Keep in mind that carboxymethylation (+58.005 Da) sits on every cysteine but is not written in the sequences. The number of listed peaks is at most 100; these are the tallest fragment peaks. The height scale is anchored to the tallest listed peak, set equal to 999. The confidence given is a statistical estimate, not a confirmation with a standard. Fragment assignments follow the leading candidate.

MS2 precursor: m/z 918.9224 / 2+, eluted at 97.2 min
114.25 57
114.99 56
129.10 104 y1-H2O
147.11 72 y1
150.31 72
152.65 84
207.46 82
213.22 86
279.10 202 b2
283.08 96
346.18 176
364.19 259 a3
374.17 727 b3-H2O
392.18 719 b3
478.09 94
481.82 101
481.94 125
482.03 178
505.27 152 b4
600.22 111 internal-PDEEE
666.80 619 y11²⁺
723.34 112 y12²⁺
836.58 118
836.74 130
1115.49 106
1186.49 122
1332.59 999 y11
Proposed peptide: [Formyl]-YSLIPDEEEEKEEAK
Conf.: outside chance, 30%
Not ruled out: YS[Formyl]LIPDEEEEKEEAK [outside chance, 5%]

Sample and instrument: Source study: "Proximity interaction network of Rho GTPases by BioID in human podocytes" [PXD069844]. Species: Homo sapiens. Experimental condition: material: immortalized podocytes, streptavidin pulldown; treatment: BioID bait Cdc42; genotype: wild type. The proteins were cleaved with trypsin. The instrument was Orbitrap Fusion.